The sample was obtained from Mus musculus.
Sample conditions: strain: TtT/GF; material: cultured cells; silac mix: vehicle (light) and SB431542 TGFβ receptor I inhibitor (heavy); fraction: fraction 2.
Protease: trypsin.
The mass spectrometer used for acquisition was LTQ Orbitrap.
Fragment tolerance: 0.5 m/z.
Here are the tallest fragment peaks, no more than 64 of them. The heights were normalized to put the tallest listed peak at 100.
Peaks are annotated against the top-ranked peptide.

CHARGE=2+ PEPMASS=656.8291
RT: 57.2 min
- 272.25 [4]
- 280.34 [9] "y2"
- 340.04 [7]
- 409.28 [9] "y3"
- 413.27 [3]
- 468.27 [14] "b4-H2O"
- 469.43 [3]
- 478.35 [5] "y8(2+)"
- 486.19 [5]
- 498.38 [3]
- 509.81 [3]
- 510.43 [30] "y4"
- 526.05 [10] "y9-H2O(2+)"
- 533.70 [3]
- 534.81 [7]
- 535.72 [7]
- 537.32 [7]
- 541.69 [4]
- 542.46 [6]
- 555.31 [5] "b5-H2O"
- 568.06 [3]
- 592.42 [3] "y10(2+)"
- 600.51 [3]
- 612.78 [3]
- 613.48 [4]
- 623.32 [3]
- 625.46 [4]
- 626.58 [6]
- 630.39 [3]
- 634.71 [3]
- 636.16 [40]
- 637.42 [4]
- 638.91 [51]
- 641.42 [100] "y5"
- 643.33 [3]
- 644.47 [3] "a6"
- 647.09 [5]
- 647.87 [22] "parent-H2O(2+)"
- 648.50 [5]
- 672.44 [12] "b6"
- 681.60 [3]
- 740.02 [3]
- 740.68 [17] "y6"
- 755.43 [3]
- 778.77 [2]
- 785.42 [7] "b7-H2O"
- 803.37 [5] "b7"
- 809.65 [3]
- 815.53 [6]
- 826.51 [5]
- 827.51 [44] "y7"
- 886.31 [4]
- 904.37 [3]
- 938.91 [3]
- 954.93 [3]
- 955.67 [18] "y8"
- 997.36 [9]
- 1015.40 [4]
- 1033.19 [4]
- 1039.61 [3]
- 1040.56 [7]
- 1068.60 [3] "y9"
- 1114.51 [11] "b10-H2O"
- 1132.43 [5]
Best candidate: EDIQSVMTEVR[Label:13C(6)] (99%)
Modifications: a heavy SILAC label on R11 | Chemical formula: C47[13C]6H91N15O21S | Calculated monoisotopic mass: 1311.6436 Da | Share of listed intensity explained: 55% | Protein: Coatomer subunit beta (Copb1, Q9JIF7) | Location: 470-480 | Measured neutral mass: 1311.644 Da